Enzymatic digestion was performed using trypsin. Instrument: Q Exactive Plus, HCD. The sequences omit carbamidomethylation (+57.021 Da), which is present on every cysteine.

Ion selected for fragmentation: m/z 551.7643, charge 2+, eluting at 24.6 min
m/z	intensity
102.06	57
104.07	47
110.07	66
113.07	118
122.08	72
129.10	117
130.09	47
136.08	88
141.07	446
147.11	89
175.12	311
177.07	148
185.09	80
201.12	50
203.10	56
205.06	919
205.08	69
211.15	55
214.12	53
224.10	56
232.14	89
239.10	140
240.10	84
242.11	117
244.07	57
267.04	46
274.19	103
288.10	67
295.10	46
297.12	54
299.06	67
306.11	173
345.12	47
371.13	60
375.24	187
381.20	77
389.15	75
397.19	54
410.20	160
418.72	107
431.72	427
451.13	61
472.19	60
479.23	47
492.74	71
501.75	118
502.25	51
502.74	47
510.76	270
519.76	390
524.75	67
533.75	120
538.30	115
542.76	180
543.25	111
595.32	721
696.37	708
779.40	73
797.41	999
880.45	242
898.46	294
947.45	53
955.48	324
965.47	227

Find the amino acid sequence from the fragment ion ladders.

Precursor m/z 551.7643, charge 2+, neutral mass 1101.514 Da.

Start at 19.018 (water plus a proton) and follow the y series from the C-terminus:
y1 175.12: +156.10 = R
y2 274.19: +99.07 = V
y3 375.24: +101.05 = T
y4 538.30: +163.06 = Y
y5 595.32: +57.02 = G
y6 696.37: +101.05 = T
y7 797.41: +101.04 = T
y8 898.46: +101.05 = T
y9 955.48: +57.02 = G
Remainder from the last y ion to MH+: 147.04 = M(+15.99)

b ions, from the N-terminus, starting at a proton (1.007):
b2 205.06: +204.05 = possibly G + M(+15.99) (order not shown)
b3 306.11: +101.05 = T

The matched peptide is M[+15.9949]GTTTGYTVR, calculated mass 1101.512 Da.

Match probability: 0.99
Fragment matches:
- 175.12: y1
- 274.19: y2
- 375.24: y3
- 538.30: y4
- 595.32: y5
- 696.37: y6
- 797.41: y7
- 898.46: y8
- 955.48: y9
- 205.06: b2
- 306.11: b3
- 779.40: y7-H2O
- 880.45: y8-H2O
- 141.07: b2-CH4SO
- 242.11: b3-CH4SO
- 288.10: b3-H2O
- 389.15: b4-H2O
- 177.07: a2
- 519.76: precursor-CH4SO^2
- 542.76: precursor-H2O^2
- 543.25: precursor-NH3^2
- 185.09: internal TT-H2O
- 201.12: internal TV
- 203.10: internal TT
- 136.08: imm(Y)